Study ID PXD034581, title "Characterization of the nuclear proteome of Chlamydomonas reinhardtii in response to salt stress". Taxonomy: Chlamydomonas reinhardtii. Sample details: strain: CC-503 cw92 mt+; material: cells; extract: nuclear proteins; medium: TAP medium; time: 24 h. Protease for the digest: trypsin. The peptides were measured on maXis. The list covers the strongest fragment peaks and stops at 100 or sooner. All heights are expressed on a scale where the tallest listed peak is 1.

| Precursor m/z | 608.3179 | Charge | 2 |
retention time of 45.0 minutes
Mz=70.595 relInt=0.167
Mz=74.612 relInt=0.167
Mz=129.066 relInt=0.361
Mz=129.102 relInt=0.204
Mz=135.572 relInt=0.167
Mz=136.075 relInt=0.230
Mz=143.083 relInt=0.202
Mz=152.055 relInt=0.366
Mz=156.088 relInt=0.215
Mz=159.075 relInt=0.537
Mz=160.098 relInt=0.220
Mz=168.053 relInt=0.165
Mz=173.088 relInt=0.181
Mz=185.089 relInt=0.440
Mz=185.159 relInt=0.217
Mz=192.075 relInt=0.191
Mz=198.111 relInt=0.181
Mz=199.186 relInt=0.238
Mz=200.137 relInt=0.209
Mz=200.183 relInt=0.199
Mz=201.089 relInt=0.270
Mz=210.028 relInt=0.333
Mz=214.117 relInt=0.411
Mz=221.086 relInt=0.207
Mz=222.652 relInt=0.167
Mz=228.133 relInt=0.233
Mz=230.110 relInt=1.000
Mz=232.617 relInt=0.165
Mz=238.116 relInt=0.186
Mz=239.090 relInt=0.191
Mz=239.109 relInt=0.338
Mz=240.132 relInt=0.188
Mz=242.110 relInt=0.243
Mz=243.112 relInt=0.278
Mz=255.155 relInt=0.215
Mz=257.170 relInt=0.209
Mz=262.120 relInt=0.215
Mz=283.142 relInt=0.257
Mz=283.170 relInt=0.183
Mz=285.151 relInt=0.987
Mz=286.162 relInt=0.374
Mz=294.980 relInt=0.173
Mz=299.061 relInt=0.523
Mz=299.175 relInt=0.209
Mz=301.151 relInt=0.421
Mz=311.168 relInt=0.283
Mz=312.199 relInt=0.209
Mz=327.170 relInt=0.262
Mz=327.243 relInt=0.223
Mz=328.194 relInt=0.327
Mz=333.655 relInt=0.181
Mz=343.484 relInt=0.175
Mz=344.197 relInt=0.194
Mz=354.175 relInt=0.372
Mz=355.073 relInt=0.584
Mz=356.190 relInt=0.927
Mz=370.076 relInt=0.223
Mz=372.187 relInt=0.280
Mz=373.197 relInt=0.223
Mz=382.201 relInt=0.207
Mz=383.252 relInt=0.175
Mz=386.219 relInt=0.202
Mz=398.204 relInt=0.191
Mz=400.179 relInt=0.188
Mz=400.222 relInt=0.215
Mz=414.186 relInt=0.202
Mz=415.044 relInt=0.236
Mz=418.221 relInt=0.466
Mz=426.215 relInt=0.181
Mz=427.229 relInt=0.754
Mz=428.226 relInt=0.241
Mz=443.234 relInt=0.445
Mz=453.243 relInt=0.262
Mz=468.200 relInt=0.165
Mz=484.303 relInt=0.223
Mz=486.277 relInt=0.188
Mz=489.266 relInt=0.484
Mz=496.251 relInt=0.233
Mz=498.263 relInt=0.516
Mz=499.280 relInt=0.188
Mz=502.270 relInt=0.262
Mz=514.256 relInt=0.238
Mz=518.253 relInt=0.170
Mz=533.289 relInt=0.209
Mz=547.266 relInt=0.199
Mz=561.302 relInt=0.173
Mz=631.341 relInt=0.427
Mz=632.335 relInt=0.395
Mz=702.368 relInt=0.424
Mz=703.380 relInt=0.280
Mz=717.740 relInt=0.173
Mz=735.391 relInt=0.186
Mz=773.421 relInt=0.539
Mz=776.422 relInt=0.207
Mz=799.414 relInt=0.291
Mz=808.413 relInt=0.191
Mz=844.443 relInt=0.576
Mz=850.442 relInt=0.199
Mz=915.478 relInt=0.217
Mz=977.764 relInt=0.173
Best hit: SAAAAAAAAAAAAEK
Assignment confidence: high
Modified residues: none
Monoisotopic mass: 1214.6255 Da
Matched intensity: 30%
Bond coverage: 9 of 14
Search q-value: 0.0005
Source protein: DDT domain-containing protein (CHLRE_09g400000v5, A0A2K3DCW4)
Residues: 1390-1404
Species: Chlamydomonas reinhardtii
Residues the ladder does not order: S1-A2, A12-K15
Fragment annotation: 418.221 (y4); 489.266 (y5); 631.341 (y7); 702.368 (y8); 773.421 (y9); 844.443 (y10); 915.478 (y11); 159.075 (b2); 230.110 (b3); 301.151 (b4); 372.187 (b5); 443.234 (b6); 514.256 (b7); 129.102 (y1-H2O); 400.222 (y4-H2O); 283.142 (b4-H2O); 354.175 (b5-H2O); 496.251 (b7-H2O); 214.117 (int AAA); 285.151 (int AAAA)